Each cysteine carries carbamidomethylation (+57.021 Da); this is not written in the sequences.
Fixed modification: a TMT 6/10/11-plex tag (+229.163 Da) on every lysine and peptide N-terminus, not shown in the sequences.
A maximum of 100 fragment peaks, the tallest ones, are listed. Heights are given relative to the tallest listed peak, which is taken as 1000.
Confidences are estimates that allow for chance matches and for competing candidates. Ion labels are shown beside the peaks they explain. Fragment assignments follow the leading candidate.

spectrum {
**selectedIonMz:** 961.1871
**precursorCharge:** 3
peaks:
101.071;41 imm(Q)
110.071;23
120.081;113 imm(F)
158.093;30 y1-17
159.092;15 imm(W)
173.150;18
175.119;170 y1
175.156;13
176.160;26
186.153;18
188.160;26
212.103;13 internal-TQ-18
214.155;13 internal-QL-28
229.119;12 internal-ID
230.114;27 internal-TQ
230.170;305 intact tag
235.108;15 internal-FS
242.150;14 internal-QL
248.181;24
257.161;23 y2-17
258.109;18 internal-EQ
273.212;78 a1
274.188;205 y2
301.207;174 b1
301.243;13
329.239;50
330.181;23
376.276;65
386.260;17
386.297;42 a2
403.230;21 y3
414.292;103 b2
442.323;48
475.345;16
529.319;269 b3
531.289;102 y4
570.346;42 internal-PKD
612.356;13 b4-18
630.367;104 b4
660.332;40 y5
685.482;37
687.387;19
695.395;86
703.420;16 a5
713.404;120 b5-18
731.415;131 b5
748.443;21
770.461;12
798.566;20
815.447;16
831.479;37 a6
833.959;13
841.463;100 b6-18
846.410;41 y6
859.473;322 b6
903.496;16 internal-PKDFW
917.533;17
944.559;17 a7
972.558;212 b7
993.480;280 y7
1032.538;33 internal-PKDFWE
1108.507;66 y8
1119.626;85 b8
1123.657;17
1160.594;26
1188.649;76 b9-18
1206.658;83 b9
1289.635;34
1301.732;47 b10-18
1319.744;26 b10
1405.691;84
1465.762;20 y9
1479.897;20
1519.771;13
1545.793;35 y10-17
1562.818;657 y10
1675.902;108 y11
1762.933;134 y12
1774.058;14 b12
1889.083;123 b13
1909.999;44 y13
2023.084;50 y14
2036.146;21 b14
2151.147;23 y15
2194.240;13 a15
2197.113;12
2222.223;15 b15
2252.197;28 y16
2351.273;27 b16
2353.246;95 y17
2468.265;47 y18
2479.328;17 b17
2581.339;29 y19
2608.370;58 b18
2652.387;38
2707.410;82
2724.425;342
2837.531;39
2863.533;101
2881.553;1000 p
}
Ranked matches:
1. AIDTTQLFSLPKDFWEQEVR, 0.99
Error: -1.1 ppm; Matched intensity: 81%; Cleavages seen: 19 of 19; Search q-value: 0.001; Source protein: Phosphoenolpyruvate carboxykinase [GTP], mitochondrial (PCK2, Q16822); Residues: 589-608; Protein's organism: Homo sapiens; Residues whose order the peaks leave open: none

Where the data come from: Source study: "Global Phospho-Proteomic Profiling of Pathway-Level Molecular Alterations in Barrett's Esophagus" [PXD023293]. Derived from Homo sapiens. Sample conditions: material: esophageal biopsy; multiplexed: Barrett's esophagus, paired adjacent normal and non-Barrett's control biopsies. For digestion, trypsin was used. Which instrument? Q Exactive HF-X. Multiply charged fragments may be listed at their singly charged m/z, since the data were charge-deconvoluted.